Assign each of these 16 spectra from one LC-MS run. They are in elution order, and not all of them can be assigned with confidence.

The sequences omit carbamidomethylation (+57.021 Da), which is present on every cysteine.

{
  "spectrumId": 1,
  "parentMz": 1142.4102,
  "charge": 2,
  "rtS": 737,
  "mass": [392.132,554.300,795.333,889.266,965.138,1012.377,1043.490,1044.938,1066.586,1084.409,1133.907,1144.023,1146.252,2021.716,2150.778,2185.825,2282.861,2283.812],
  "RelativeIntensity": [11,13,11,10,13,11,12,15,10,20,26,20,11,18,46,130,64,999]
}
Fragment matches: p 2283.812, b18 2150.778, p-NH3++ 1133.907, b17 2021.716, b5 554.300, y3 392.132
Candidate: KPAQEETEETS(ph)S(ph)QESAEED (confidence 10%); else KPAQEETEETS(ph)SQES(ph)AEED (confidence 10%); else KPAQEETEETSS(ph)QES(ph)AEED (confidence 5%); else KPAQEET(ph)EETSS(ph)QESAEED (confidence 5%)
Neutral mass: 2282.806 Da

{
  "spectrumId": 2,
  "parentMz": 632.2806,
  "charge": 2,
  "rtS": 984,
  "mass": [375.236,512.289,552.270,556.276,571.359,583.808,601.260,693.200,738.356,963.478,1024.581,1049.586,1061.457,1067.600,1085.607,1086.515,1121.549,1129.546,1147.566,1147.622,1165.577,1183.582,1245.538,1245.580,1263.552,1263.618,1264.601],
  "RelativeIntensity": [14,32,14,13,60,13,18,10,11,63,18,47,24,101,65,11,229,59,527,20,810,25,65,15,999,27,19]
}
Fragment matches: p 1263.552, y8-H3PO4 963.478, y5 571.359, y8 1061.457, y3 375.236, y6 738.356, b5 693.200
Candidate: TTS(ph)RS(ph)PVLSR (confidence 85%)
PTMs: phosphorylation on S3 and phosphorylation on S5; Precursor error: +3.6 ppm; Explained intensity: 36%; Protein: Mitogen-activated protein kinase kinase kinase kinase 4 (MAP4K4, O95819); Taxon: Homo sapiens; Neutral mass: 1262.547 Da; Order taken from the database: S3-R4, P6-V7, L8-R10

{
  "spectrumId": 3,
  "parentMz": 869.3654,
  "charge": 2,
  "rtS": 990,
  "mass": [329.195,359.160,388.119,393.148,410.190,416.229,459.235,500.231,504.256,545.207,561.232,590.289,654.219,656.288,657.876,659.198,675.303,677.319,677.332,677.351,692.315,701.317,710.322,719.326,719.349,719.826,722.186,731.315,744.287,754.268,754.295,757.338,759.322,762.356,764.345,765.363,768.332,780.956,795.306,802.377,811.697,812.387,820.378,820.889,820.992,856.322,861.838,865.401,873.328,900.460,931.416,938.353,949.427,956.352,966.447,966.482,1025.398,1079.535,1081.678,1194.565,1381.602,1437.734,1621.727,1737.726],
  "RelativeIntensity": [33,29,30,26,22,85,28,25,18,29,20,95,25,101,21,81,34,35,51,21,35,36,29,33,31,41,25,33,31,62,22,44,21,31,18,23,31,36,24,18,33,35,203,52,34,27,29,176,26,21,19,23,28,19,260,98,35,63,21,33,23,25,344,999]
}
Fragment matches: p 1737.726, y10 966.447, p-H3PO4++ 820.378, y9 865.401, y6 590.289, y4 416.229, b6 659.198, y11 1079.535, b7-H2O 754.268, y15-H3PO4++ 13C 719.826, y7 677.319, y15-H3PO4++ 719.326, y12 1194.565, y3 329.195, b4-H3PO4 359.160, y10-NH3 949.427, b8 873.328, y15-H2O++ 759.322, b9-H2O 956.352, y8 764.345
Candidate: TTSS(ph)SDLTTSSSSSGPR (confidence 45%); else TTS(ph)SSDLTTSSSSSGPR (confidence 30%); else TTSSS(ph)DLTTSSSSSGPR (confidence 15%)
Protein: DDB1- and CUL4-associated factor 10 (DCAF10, Q5QP82); Taxon: Homo sapiens; Neutral mass: 1736.716 Da

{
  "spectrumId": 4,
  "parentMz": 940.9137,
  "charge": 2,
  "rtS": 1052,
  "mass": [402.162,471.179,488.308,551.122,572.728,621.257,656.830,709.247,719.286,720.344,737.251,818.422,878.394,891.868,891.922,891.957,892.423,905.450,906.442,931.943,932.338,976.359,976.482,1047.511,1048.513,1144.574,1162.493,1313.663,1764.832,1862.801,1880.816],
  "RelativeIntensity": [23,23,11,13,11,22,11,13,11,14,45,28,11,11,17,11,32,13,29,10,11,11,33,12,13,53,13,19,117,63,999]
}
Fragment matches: p 1880.816, y13 1144.574, b8 737.251, y11 976.482, p-H3PO4++ 13C 892.423, y9 818.422, b5 402.162, b6-H3PO4 471.179, p-H3PO4++ 891.922, b13 1162.493, y12 13C 1048.513, y10 905.450, y12 1047.511, b11-H3PO4 878.394, b11 976.359, y15++ 656.830
Candidate: GDAASS(ph)PAPAASVGSSQGGAR (confidence 90%)
PTMs: phosphorylation on S6; Precursor error: +3.6 ppm; Explained intensity: 79%; Protein: Chromosome transmission fidelity protein 18 homolog (CHTF18, Q8WVB6); Taxon: Homo sapiens; Neutral mass: 1879.813 Da; Order taken from the database: G1-S5, P7-A8, G14-R21

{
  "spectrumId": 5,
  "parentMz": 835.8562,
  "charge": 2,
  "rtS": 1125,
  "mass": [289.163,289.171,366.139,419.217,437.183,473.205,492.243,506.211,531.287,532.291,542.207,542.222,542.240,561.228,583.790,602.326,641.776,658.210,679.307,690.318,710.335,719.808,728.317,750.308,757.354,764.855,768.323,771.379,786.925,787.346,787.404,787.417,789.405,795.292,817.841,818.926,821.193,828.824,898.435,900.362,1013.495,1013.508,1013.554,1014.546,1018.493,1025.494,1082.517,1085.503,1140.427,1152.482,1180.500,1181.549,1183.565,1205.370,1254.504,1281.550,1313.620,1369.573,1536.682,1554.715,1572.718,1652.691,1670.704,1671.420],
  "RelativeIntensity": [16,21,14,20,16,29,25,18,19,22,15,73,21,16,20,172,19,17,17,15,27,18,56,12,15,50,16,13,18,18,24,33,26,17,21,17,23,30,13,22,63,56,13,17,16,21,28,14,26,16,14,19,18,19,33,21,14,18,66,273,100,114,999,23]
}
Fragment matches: p 1670.704, y5 602.326, y9 1013.495, y13++ 728.317, b5-H2O 473.205, y10-H3PO4 1082.517, b11 1140.427, y7 787.404, y11 1281.550, y4 531.287, y11-H3PO4 1183.565, y13-NH3++ 719.808, b6 658.210, y2 289.163, y10 1180.500, y8-H2O 898.435
Candidate: SQSSTS(ph)PEGQALENR (confidence 98%)
PTMs: phosphorylation on S6; Precursor error: +2.0 ppm; Explained intensity: 50%; Protein: SH3 domain-binding protein 5 (SH3BP5, O60239); Taxon: Homo sapiens; Neutral mass: 1669.698 Da; Order taken from the database: S1-Q2, P7-E8, G9-Q10, L12-E13, N14-R15

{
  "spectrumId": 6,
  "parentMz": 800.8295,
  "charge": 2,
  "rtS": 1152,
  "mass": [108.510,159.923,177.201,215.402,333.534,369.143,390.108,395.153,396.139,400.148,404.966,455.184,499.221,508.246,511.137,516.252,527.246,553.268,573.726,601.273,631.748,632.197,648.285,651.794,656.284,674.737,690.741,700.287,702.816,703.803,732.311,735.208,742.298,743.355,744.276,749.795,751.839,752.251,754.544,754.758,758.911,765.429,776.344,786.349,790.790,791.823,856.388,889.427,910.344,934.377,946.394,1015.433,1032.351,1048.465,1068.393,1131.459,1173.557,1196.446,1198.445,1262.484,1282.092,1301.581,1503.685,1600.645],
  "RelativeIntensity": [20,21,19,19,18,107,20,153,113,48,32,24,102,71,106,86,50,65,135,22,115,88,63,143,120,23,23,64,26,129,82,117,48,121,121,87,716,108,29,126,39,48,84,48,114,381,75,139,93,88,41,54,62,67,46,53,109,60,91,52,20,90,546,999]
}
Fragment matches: p 1600.645, p-H3PO4++ 751.839, p-H2O++ 791.823, y7 889.427, b5-H3PO4 499.221, y11-H3PO4 1301.581, y6 776.344, y11++ 700.287, y5 648.285, b10 1196.446, b4-H3PO4 400.148, b9 1068.393
Candidate: SNES(ph)VDIQDQEEK (confidence 90%); else S(ph)NESVDIQDQEEK (confidence 10%)
PTMs: phosphorylation on S4; Precursor error: +8.9 ppm; Explained intensity: 40%; Protein: Telomere-associated protein RIF1 (RIF1, Q5UIP0); Taxon: Homo sapiens; Neutral mass: 1599.644 Da; Order taken from the database: S1-N2, E3-D6, E11-K13

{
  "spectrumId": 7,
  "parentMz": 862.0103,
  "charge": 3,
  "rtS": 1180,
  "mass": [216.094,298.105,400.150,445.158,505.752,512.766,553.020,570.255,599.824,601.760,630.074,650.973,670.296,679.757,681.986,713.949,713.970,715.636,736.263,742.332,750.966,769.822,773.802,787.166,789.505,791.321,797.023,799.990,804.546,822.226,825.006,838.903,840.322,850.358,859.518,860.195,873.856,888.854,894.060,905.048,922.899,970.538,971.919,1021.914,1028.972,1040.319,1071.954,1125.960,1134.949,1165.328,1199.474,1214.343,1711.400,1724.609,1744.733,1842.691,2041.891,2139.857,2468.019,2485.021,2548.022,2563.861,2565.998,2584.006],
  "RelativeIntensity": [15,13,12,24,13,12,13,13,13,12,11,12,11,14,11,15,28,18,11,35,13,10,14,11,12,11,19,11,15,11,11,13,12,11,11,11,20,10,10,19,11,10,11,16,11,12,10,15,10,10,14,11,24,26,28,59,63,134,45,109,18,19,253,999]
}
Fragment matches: p 2584.006, y17 2139.857, y17-H3PO4 2041.891, y14 1842.691, b7 742.332, y14-H3PO4 1744.733, b4 445.158, y16++ 1021.914, y18-H2O++ 1125.960, y19++ 1199.474, y9++ 570.255, b3-H2O 298.105, y13++ 840.322, y13-H3PO4++ 791.321, y5 670.296, y19+++ 799.990, y18++ 1134.949
Candidate: EGEEPTVYS(ph)DEEEPKDES(ph)ARK (confidence 85%)
PTMs: phosphorylation on S9 and phosphorylation on S18; Precursor error: +5.9 ppm; Explained intensity: 59%; Protein: Membrane-associated progesterone receptor component 1 (PGRMC1, O00264); Taxon: Homo sapiens; Neutral mass: 2583.009 Da; Order taken from the database: E1-G2, T6-V7, S9-E12, E13-D16, E17-K21

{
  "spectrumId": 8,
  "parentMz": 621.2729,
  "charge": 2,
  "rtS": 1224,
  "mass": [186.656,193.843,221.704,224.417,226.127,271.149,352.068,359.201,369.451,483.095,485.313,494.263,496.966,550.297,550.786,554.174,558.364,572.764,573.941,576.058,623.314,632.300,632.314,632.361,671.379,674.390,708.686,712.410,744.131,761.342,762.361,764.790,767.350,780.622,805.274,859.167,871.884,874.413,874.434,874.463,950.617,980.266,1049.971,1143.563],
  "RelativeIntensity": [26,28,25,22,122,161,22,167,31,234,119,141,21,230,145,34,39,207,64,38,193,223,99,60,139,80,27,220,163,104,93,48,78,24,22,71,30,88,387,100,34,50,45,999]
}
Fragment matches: y8 874.434, y6 632.300, y3 359.201, y7 761.342
Candidate: TS(ph)VLEESGPSR (confidence 50%); else T(ph)SVLEESGPSR (confidence 40%)
Protein: Centromere protein C (CENPC, Q03188); Taxon: Homo sapiens; Neutral mass: 1240.531 Da

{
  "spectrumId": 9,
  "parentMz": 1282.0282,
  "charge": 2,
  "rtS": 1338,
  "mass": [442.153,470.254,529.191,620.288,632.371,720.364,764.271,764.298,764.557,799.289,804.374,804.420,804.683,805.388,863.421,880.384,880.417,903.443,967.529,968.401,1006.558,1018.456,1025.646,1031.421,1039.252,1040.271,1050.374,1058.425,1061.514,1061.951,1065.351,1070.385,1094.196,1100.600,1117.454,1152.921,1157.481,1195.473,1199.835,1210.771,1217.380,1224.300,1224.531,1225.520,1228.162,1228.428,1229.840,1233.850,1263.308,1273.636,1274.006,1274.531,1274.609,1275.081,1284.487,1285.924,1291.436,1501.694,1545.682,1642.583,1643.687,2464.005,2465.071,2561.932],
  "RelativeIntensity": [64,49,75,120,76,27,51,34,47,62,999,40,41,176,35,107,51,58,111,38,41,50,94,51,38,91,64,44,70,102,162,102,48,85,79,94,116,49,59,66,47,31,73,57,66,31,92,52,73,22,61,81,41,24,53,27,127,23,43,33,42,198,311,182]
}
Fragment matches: y8 804.374, b10 1065.351, b12 1291.436, y6 620.288, b5 529.191, y11 1061.514, b4 442.153, b8-H3PO4 799.289, y9 903.443, b16-H2O 1642.583
Candidate: (pyro)-QENSSNSS(ph)PAPEPNSAVPSDGTEAK (confidence 70%); else (pyro)-QENSSNS(ph)SPAPEPNSAVPSDGTEAK (confidence 15%)
Protein: B-cell CLL/lymphoma 7 protein family member A (BCL7A, Q4VC05); Taxon: Homo sapiens; Neutral mass: 2562.042 Da

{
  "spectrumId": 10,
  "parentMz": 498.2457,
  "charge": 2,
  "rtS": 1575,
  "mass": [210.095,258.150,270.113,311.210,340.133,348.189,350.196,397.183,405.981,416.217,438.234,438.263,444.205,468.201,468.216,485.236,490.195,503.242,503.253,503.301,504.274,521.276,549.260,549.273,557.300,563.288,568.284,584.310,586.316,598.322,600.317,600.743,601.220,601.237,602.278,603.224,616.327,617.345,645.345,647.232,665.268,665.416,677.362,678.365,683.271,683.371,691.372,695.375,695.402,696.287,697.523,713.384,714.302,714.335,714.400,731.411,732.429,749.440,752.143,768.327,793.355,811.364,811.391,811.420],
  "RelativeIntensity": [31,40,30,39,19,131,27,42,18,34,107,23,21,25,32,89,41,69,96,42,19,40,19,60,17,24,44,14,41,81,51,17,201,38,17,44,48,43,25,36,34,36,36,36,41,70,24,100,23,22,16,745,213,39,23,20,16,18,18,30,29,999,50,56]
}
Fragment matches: y7 811.364, y7-H3PO4 713.384, y6 714.302, y5 601.220, y5-H3PO4 503.242, y6-H3PO4 616.327, y7-H2O++ 397.183, y2-H2O 258.150, y4-H3PO4 416.217, y7-H2O 793.355, y6-H2O 696.287
Candidate: ALPLSS(ph)AEK (confidence 65%); else ALPLS(ph)SAEK (confidence 30%)
Protein: Endoribonuclease Dicer (DICER1, Q9UPY3); Taxon: Homo sapiens; Neutral mass: 994.477 Da

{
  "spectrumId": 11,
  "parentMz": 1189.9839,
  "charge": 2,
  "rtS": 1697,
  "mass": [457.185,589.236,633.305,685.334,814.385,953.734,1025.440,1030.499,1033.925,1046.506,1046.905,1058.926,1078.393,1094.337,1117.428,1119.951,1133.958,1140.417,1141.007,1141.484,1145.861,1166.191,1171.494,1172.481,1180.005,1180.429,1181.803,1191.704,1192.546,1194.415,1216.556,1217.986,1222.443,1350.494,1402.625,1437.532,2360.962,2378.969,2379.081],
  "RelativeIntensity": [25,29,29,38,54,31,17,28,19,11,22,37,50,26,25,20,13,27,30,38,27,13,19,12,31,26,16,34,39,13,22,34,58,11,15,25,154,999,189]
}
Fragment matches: p 2378.969, y10 1222.443, b7 814.385, y8 1078.393, b6 685.334, p-H3PO4++ 1141.007, y12 1437.532, b13 1402.625, y11 1350.494
Candidate: IAELEEEQSQGSTTNS(ph)DWM(ox)K (confidence 65%); else IAELEEEQSQGSTT(ph)NSDWM(ox)K (confidence 20%); else IAELEEEQSQGST(ph)TNSDWM(ox)K (confidence 5%)
Protein: Microtubule-associated protein 1B (MAP1B, P46821); Taxon: Homo sapiens; Neutral mass: 2377.953 Da

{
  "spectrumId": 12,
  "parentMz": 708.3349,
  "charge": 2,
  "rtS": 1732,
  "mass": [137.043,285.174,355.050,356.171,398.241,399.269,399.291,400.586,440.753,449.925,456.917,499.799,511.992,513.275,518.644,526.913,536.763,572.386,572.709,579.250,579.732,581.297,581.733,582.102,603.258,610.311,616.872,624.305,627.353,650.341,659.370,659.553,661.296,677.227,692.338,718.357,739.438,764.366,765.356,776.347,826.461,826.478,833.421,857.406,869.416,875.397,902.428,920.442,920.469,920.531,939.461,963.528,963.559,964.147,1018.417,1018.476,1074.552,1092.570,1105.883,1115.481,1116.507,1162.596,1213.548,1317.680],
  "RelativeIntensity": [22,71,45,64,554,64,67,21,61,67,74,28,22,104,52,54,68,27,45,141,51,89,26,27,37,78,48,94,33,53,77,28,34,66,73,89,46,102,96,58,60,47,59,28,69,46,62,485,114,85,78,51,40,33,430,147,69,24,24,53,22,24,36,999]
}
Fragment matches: y4 398.241, b9-H3PO4 920.442, b9 1018.417, b6-H3PO4 579.250, y5 513.275, y11-H3PO4++ 581.297, b7-H3PO4 692.338, y10-H2O 1074.552, b6 677.227, y8 826.461, b10 1115.481, y9 963.528, y7 739.438, y10 1092.570
Candidate: VGS(ph)EHSLLDPPGK (confidence 99%)
PTMs: phosphorylation on S3; Precursor error: +4.2 ppm; Explained intensity: 38%; Protein: Erbin (ERBIN, Q96RT1); Taxon: Homo sapiens; Neutral mass: 1414.655 Da; Order taken from the database: V1-S3, P11-K13

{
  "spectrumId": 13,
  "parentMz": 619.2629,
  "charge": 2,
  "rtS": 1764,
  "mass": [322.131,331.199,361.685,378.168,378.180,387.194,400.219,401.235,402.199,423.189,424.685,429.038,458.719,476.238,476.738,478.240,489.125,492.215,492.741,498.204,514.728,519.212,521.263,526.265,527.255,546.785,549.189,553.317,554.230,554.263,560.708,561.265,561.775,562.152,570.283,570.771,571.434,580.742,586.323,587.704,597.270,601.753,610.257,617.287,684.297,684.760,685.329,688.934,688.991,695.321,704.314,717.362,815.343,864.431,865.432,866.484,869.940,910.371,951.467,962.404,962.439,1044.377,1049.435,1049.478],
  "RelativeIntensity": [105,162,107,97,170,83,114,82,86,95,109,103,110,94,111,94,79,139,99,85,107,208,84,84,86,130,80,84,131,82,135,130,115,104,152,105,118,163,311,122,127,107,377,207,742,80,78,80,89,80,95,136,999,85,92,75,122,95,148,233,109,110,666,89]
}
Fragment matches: y7 815.343, y6 684.297, y9 1049.435, p-H2O++ 610.257, y6-H3PO4 586.323, y8 962.404, y3 331.199, p-H3PO4++ 570.283, y9-H3PO4 951.467, y7-H3PO4 717.362, b5 554.230, y5 597.270, y4-H3PO4 400.219, y9-H3PO4++ 13C 476.738, b4 423.189, y9-H3PO4++ 476.238, y8-H3PO4 13C 865.432, y4 498.204, y8-H3PO4 864.431
Candidate: STSFMSVS(ph)PSK (confidence 98%)
PTMs: phosphorylation on S8; Precursor error: +1.2 ppm; Explained intensity: 50%; Protein: DEP domain-containing mTOR-interacting protein (DEPTOR, Q8TB45); Taxon: Homo sapiens; Neutral mass: 1236.511 Da; Order taken from the database: S1-T2, P9-K11

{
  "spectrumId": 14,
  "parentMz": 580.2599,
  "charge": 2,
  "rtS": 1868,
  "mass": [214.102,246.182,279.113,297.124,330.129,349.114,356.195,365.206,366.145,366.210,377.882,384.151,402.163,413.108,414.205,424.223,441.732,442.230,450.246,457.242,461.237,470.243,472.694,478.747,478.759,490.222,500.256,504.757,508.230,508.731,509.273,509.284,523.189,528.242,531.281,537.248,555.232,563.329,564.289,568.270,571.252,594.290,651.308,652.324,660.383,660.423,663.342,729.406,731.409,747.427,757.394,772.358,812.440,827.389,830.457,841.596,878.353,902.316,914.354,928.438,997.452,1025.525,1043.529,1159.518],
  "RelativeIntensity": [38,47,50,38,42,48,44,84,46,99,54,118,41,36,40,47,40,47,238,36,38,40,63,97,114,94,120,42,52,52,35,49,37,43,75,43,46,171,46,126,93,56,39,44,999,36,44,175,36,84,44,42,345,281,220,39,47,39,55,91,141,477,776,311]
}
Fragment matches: y6 660.383, p 1159.518, y7 827.389, y4 450.246, y8-H3PO4 830.457, y7-H3PO4 729.406, y5 563.329, y9-H2O 997.452, p-H2O++ 571.252, y8 928.438, y7-H3PO4++ 365.206, p-H3PO4++ 531.281, b9 914.354, y9++ 13C 508.731, y9++ 508.230, b5-H3PO4 402.163, GSTS(ph) internal 413.108
Candidate: SGSTS(ph)PLGFAR (confidence 99%)
PTMs: phosphorylation on S5; Precursor error: -1.6 ppm; Explained intensity: 44%; Protein: Serine/threonine-protein kinase ULK1 (ULK1, O75385); Taxon: Homo sapiens; Neutral mass: 1158.505 Da; Order taken from the database: S1-G2, G8-F9, A10-R11

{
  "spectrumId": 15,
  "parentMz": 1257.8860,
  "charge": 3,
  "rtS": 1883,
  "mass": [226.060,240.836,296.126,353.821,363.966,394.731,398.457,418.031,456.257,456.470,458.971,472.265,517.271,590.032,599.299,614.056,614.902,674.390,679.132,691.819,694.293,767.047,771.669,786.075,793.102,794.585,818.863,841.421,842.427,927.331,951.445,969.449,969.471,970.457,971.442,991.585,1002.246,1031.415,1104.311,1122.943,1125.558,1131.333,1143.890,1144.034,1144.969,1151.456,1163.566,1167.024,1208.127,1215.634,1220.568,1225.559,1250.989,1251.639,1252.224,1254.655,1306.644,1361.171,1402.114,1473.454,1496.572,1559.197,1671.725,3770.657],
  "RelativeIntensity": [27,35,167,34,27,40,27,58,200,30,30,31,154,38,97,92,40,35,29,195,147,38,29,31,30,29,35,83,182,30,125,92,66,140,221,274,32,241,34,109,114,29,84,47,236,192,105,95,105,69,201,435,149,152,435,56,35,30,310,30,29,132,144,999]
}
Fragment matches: p-NH3+++ 1252.224, y28++ 1402.114, y19++ 1031.415, b13 1220.568, y4 456.257, y6 694.293, b10-H2O 951.445, b12 1163.566, b6 599.299, b10 969.449
Candidate: TLSEPAGPSEPPGPPAPAGPASDTEEEEPGPEGT(ph)PPSR (confidence 60%)
Neutral mass: 3770.636 Da

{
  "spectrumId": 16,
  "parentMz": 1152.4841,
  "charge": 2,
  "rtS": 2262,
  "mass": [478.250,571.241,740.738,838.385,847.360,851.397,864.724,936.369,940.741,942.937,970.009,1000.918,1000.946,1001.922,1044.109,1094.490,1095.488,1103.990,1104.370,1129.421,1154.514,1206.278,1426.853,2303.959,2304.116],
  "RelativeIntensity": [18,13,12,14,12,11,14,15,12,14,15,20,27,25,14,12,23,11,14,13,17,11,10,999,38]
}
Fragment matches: p 2303.959, y18++ 1000.918, b9 936.369, b9-H3PO4 838.385, b6-H3PO4 571.241, y7 851.397
Candidate: ESSPTS(ph)PVAETEGTIMEESSR (confidence 40%); else ESS(ph)PTSPVAETEGTIMEESSR (confidence 5%)
Neutral mass: 2302.954 Da

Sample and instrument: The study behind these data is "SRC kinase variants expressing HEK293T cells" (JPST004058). Sample species: Homo sapiens. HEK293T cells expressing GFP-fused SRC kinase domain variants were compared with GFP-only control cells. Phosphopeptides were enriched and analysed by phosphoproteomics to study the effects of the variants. The sample: strain: HEK293T; material: cell lysate; extract: TiO2 phosphopeptide enrichment. Cleavage enzyme: trypsin.